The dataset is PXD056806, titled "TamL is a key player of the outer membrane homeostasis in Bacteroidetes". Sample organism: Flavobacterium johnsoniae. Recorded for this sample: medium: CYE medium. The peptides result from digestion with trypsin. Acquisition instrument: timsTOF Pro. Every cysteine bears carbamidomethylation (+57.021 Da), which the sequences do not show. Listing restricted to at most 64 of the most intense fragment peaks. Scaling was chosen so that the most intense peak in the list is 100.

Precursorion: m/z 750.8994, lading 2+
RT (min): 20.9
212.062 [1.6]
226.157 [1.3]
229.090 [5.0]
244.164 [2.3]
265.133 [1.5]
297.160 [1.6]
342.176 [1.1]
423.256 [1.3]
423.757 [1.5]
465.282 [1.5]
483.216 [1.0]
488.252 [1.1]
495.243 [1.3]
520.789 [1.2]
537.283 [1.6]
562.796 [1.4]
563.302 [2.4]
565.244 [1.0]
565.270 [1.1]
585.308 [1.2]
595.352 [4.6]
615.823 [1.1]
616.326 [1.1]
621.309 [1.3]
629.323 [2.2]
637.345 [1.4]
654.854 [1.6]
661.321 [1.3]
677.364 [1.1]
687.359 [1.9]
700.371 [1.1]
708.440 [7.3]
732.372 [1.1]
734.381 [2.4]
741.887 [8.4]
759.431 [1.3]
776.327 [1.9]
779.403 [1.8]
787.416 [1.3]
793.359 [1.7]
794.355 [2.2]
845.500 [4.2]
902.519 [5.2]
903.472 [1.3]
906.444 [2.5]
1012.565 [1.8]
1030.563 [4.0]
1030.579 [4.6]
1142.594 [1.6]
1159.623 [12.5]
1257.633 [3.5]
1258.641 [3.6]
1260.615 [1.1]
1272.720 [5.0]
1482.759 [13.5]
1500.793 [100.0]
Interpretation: NNIEQGHITLHPK [0.99]
Modifications: none | Elemental formula: C65H105N21O20 | Calculated mass: 1499.7845 Da | Error: -0.2 ppm | Measured neutral mass: 1499.784 Da
Peaks accounted for: y2-H2O (226.16); b2 (229.09); y2 (244.16); b3 (342.18); y7^2 (423.26); internal-HITL (465.28); b9-H2O^2 (495.24); y5 (595.35); b11^2 (629.32); y6 (708.44); prec-H2O^2 (741.89); b7-NH3 (776.33); b7 (793.36); y7 (845.50); y8 (902.52); b8 (906.44); y9-H2O (1012.57); y9 (1030.58); y10-NH3 (1142.59); y10 (1159.62); b11 (1257.63); b11 M+1 (1258.64); y11 (1272.72); prec (1500.79)